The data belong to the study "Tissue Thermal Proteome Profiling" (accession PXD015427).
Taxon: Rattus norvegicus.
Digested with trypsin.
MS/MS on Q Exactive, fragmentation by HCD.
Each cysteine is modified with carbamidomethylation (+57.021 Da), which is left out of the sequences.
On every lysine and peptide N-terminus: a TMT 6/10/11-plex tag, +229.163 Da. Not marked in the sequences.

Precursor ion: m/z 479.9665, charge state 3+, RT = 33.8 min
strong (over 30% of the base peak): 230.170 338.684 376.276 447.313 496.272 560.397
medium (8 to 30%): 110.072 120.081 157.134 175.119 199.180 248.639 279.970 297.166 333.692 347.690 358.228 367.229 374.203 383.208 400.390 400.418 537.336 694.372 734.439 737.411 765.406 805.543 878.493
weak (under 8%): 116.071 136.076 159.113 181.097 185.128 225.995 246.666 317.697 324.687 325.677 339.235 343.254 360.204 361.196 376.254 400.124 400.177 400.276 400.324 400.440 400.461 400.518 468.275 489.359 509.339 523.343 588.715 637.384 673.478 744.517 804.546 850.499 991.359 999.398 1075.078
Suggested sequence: HQ(deam)PTAIIAK 99%
Monoisotopic mass: 1436.8757 Da
Mass error: +1.4 ppm
Intensity explained: 74%
Bond coverage: 8 of 8
Ion assignments: 110.072 imm H; 157.134 internal AI-28; 185.128 internal AI; 230.170 tag ion; 248.639 b2^2+; 297.166 b3^2+; 338.684 b4-18^2+; 339.235 a1; 347.690 b4^2+; 367.229 b1; 374.203 b5-18^2+; 376.276 y1; 383.208 b5^2+; 447.313 y2; 468.275 a2; 496.272 b2; 560.397 y3; 673.478 y4; 694.372 b4; 737.411 a5; 744.517 y5; 765.406 b5; 850.499 a6; 878.493 b6